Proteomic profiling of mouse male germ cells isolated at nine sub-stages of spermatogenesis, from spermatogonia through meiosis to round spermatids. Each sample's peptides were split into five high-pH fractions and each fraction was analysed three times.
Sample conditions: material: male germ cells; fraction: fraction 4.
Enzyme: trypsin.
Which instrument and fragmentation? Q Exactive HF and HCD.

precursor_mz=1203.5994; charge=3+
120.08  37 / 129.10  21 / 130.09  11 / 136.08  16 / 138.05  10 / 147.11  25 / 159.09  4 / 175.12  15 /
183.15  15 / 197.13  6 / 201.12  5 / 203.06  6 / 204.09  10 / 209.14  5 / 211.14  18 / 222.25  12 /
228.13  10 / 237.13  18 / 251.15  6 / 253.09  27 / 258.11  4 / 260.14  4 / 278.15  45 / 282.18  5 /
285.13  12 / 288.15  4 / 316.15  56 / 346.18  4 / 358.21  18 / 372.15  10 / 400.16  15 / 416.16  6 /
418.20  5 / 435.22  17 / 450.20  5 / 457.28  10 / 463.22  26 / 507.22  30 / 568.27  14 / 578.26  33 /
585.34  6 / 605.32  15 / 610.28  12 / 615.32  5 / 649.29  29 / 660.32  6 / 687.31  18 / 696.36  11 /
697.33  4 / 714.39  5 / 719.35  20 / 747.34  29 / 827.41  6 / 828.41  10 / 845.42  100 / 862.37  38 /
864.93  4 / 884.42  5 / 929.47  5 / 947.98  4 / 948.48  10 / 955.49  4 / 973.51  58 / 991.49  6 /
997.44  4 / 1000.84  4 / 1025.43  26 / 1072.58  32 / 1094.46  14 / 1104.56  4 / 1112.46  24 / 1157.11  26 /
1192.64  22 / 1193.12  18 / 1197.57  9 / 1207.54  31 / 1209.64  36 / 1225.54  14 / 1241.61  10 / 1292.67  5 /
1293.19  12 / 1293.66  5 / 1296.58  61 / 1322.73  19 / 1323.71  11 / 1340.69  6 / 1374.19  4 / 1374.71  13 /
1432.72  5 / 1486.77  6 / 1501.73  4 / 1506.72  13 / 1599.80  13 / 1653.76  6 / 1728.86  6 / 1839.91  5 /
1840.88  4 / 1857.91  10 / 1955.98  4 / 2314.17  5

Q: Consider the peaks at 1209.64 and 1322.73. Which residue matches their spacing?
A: The peaks are 113.09 apart, matching leucine or isoleucine (L/I) with residue mass 113.08.

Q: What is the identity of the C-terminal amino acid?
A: K (lysine).

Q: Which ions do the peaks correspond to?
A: 147.11 (y(1) +K); 278.15 (y(2) +M); 450.20 (y(4) +GD); 507.22 (y(5) +G); 578.26 (y(6) +A); 649.29 (y(7) +A); 845.42 (y(9) +PV); 973.51 (y(10) +K); 1072.58 (y(11) +V); 1209.64 (y(12) +H); 605.32 (y(12)^2); 1322.73 (y(13) +L); 1728.86 (y(16) +ENY); 864.93 (y(16)^2); 1955.98 (y(18) +VQ); 1157.11 (y(21)^2 +PLF); 1292.67 (y(24)^2 +SIA); 1374.19 (y(25)^2 +Y); 203.06 (b(2) +SD); 316.15 (b(3) +L); 463.22 (b(4) +F); 610.28 (b(5) +F); 747.34 (b(6) +H); 862.37 (b(7) +D); 1025.43 (b(8) +Y); 1112.46 (b(9) +S); 1225.54 (b(10) +I); 1296.58 (b(11) +A); 1506.72 (b(13) +PL); 827.41 (b(14)^2 +F); 129.10 (y(1)-18); 130.09 (y(1)-17); 260.14 (y(2)-18); 955.49 (y(10)-18); 1839.91 (y(17)-17); 1094.46 (b(9)-18); 1207.54 (b(10)-18); 288.15 (a(3)); 435.22 (a(4)); 719.35 (a(6)); 997.44 (a(8)); 183.15 (internal PL-28); 197.13 (internal PV); 201.12 (internal SI); 209.14 (internal HV-28); 211.14 (internal PL); 228.13 (internal VQ); 237.13 (internal HV); 251.15 (internal LH); 253.09 (internal HD); 258.11 (internal QE); 282.18 (internal IAP); 285.13 (internal FH); 358.21 (internal PLF); 372.15 (internal QEN); 400.16 (internal FHD); 416.16 (internal HDY); 457.28 (internal PLFV); 585.34 (internal PLFVQ); 120.08 (immonium F); 136.08 (immonium Y)

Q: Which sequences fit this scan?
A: SDLFFHDYSIAPLFVQENYLHVKPVAAGGDMK
P(correct): 99%

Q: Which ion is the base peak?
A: m/z 845.42: y(9), the last 9 residues (PVAAGGDMK), charge 1+.

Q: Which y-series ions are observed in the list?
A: y1, y2, y4, y5, y6, y7, y9, y10, y11, y12, y13, y16, y18, y21, y24 and y25.

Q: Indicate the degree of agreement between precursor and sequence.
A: Theoretical m/z 1203.6009; mass error -1.3 ppm.

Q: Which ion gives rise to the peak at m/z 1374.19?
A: The ion observed at m/z 1374.19 is y(25)^2. It represents the last 25 residues (YSIAPLFVQENYLHVKPVAAGGDMK), charge 2+.